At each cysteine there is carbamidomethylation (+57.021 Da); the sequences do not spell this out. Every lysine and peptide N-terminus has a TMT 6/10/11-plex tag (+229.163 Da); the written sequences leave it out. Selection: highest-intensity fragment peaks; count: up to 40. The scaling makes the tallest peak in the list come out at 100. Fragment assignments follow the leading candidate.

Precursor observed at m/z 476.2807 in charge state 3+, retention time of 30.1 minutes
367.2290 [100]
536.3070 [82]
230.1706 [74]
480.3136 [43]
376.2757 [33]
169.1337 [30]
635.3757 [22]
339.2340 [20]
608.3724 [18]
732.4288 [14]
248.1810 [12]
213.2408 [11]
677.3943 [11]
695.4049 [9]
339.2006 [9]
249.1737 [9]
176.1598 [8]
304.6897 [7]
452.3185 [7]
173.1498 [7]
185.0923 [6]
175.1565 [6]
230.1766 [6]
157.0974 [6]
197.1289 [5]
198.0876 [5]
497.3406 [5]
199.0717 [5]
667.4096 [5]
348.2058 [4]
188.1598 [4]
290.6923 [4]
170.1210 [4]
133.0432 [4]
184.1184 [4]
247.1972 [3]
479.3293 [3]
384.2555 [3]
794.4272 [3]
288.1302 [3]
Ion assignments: 133.0432 is immonium C(cam) | 157.0974 is int. SP-28 | 169.1337 is int. PV-28 | 184.1184 is b1^2 | 185.0923 is int. SP | 197.1289 is int. PV | 230.1706 is intact tag | 304.6897 is b3^2 | 339.2006 is b4-18^2 | 339.2340 is a1 | 348.2058 is b4^2 | 367.2290 is b1 | 376.2757 is y1 | 452.3185 is a2 | 480.3136 is b2 | 536.3070 is y2 | 608.3724 is b3 | 635.3757 is y3 | 667.4096 is a4 | 677.3943 is b4-18 | 695.4049 is b4 | 732.4288 is y4
Top candidate: HLQSPVCK (confidence 0.99)
PTMs: only the fixed ones | Precursor mass error: +2.4 ppm | Bond coverage: 7 of 7 | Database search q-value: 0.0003 | Taxon: Mus musculus

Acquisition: The sample derives from Mus musculus. Conditions of this sample: run type: fraction series; material: hippocampus; time: 12 months of age; extract: RIPA-insoluble fraction (8 M urea, 2% SDS); tmt mix: wild type and N40K transgenic; fraction: 15. Protein digestion was performed with trypsin. The instrument was Q Exactive HF, and the fragmentation method was HCD.